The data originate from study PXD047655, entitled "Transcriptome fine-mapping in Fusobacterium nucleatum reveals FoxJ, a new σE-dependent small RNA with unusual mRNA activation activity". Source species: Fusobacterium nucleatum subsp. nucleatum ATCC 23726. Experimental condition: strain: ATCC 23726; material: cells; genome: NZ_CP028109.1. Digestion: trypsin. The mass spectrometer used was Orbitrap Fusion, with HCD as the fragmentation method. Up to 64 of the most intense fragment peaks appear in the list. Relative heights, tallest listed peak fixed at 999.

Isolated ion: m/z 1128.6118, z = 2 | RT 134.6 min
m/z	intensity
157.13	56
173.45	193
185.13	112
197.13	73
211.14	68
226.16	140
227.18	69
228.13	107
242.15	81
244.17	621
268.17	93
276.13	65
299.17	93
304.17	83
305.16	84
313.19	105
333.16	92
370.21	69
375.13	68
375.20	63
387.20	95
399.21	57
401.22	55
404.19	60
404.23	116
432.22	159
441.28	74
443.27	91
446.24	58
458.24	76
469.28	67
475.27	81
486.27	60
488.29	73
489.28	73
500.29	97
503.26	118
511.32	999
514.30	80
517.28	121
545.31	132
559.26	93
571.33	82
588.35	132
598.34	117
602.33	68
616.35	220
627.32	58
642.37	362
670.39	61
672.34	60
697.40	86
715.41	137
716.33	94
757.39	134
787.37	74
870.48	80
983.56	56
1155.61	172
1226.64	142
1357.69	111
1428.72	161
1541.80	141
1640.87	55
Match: LAVGAGFVIAMAGDIIDMPGLPK 99%
Modifications: none | Elemental formula: C103H170N24O28S2 | Mass error: +1.4 ppm | Bonds covered: 14 of 22 | Organism: Fusobacterium nucleatum | Observed mass: 2255.209 Da | Stretches of unproven order: L1-A2, V3-G6, G13-D14, P19-L21, P22-K23
Fragment matches: 157.13 -> a(2), 185.13 -> b(2), 211.14 -> internal LP, 226.16 -> y(2)-H2O, 227.18 -> internal II, 228.13 -> internal AVG, 244.17 -> y(2), 268.17 -> internal PGL, 276.13 -> internal AGF, 299.17 -> internal AVGA, 304.17 -> internal GFV, 333.16 -> internal GAGF, 375.13 -> internal MAGD, 375.20 -> internal AGFV, 387.20 -> internal IAMA, 399.21 -> internal MPGL, 441.28 -> a(6), 469.28 -> b(6), 511.32 -> y(5), 588.35 -> a(7), 598.34 -> b(7)-H2O, 616.35 -> b(7), 642.37 -> y(6), 697.40 -> b(8)-H2O, 715.41 -> b(8), 757.39 -> y(7), 870.48 -> y(8), 983.56 -> y(9), 1155.61 -> y(11), 1226.64 -> y(12), 1357.69 -> y(13), 1428.72 -> y(14), 1541.80 -> y(15), 1640.87 -> y(16)